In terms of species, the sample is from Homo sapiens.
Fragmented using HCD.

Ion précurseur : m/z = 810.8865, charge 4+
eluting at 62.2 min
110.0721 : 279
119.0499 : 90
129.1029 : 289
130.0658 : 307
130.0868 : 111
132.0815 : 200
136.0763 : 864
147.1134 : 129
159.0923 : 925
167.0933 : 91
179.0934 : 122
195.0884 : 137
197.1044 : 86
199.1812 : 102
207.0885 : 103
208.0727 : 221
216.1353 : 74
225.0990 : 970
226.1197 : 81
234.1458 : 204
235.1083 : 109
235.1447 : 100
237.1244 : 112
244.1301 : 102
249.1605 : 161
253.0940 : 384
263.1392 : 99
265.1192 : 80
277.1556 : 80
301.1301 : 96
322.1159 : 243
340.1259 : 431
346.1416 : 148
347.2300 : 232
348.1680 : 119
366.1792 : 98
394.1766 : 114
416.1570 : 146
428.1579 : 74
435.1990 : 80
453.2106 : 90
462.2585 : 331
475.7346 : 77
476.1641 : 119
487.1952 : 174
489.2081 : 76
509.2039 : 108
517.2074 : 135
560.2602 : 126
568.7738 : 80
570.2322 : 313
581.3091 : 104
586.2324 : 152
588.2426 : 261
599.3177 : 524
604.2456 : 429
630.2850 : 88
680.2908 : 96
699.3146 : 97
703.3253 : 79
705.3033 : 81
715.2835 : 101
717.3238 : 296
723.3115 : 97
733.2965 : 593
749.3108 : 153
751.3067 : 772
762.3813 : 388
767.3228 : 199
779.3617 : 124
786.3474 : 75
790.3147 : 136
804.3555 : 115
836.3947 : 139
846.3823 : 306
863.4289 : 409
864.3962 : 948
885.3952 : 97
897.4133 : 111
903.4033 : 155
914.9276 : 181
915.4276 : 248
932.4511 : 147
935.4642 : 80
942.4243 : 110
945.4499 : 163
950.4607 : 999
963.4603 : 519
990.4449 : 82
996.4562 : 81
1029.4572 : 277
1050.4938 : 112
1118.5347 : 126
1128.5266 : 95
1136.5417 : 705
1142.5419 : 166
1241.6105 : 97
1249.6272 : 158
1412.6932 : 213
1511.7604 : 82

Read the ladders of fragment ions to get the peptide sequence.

The precursor at m/z 810.8865, charge 4+, has a neutral mass of 3239.517 Da.

The y ions, taken from the C-terminus, build up from water plus a proton (19.018):
y1 147.1134: +128.0956 = K
y2 234.1458: +87.0324 = S
y3 347.2300: +113.0842 = L/I
y4 462.2585: +115.0285 = D
y5 599.3177: +137.0592 = H
y6 762.3813: +163.0636 = Y
y7 863.4289: +101.0476 = T
y8 950.4607: +87.0318 = S
y9 1136.5417: +186.0810 = W
y10 1249.6272: +113.0855 = L/I
y11 1412.6932: +163.0660 = Y
y12 1511.7604: +99.0672 = V
Delta mass, final y ion to intact peptide (MH+): 1728.76 = a gap that this step does not resolve

Beginning at a proton (1.007), read the b ions from the N-terminus:
b2 225.0990: +224.0917 = perhaps H + S (order unknown)
b3 340.1259: +115.0269 = D
b4 487.1952: +147.0693 = F
b5 588.2426: +101.0474 = T
b6 751.3067: +163.0641 = Y
b7 864.3962: +113.0895 = L/I
b8 963.4603: +99.0641 = V
b9 1050.4938: +87.0335 = S

Between the cleavages of b 1050.4938 and y 1511.7604, by the precursor mass: 679.28 = a gap that this step does not resolve

So far the sequence reads (224.0917 Da)DFTYLVS(679.28 Da)VYLWSTYHDLSK, with masses in place of the unread parts. Mass does not tell L from I, so L stands for either.

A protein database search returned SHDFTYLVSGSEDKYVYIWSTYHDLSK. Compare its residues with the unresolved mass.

SH accounts for the 224.0917 gap (calc. 224.091).
GSEDKY accounts for the 679.28 gap (calc. 679.281).
Its calculated mass is 3239.509 Da, and the precursor gives 3239.517.

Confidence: high
Ions assigned:
147.11  y1
234.15  y2
347.23  y3
462.26  y4
599.32  y5
762.38  y6
863.43  y7
950.46  y8
475.73  y8^2
1136.54  y9
568.77  y9^2
1249.63  y10
1412.69  y11
1511.76  y12
225.10  b2
340.13  b3
487.20  b4
588.24  b5
751.31  b6
864.40  b7
963.46  b8
1050.49  b9
914.93  b16^2
996.46  b17^2
129.10  y1-H2O
130.09  y1-NH3
216.14  y2-H2O
581.31  y5-H2O
932.45  y8-H2O
1118.53  y9-H2O
560.26  y9-NH3^2
207.09  b2-H2O
322.12  b3-H2O
570.23  b5-H2O
733.30  b6-H2O
846.38  b7-H2O
945.45  b8-H2O
197.10  a2
723.31  a6
836.39  a7
935.46  a8
235.14  internal-YV-CO
237.12  internal-TY-CO
244.13  internal-DK
249.16  internal-YL-CO
253.09  internal-HD
263.14  internal-YV
265.12  internal-TY
277.16  internal-YL
301.13  internal-YH
366.18  internal-HDL
416.16  internal-YHD
453.21  internal-HDLS
489.21  internal-STYH
517.21  internal-TYHD
110.07  Imm-H
136.08  Imm-Y
159.09  Imm-W
915.43  b16^2 iso1